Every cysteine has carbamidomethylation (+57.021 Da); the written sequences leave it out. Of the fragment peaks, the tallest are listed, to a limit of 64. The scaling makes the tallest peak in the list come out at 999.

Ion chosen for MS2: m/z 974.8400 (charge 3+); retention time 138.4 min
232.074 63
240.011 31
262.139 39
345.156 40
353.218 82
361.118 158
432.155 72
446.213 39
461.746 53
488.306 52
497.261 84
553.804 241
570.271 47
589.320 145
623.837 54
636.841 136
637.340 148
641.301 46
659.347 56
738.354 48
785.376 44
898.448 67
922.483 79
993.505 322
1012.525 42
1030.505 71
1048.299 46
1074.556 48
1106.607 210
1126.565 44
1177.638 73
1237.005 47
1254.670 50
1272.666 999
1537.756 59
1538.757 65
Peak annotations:
- int AC, 232.074
- y(2), 262.139
- int CIA, 345.156
- b(4), 353.218
- int CAE, 361.118
- int ACAE, 432.155
- y(4), 488.306
- int PQCIA, 570.271
- y(11)^2, 636.841
- y(11)^2+i, 637.340
- b(7), 738.354
- b(9), 922.483
- b(10), 993.505
- y(9), 1074.556
- b(11), 1106.607
- b(12), 1177.638
- y(11)-H2O, 1254.670
- y(11), 1272.666
- b(15), 1537.756
- b(15)+i, 1538.757
Putative peptide: PAIAPQCIAAIACAEIPTTQDLEIIDK
Conf.: fairly confident
Modified residues: only the fixed ones | Calculated monoisotopic mass: 2921.4878 Da | Precursor mass error: +3.5 ppm

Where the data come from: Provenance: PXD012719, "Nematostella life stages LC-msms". Sample species: Nematostella vectensis. Protease used: trypsin. Spectra from Q Exactive, fragmentation method HCD.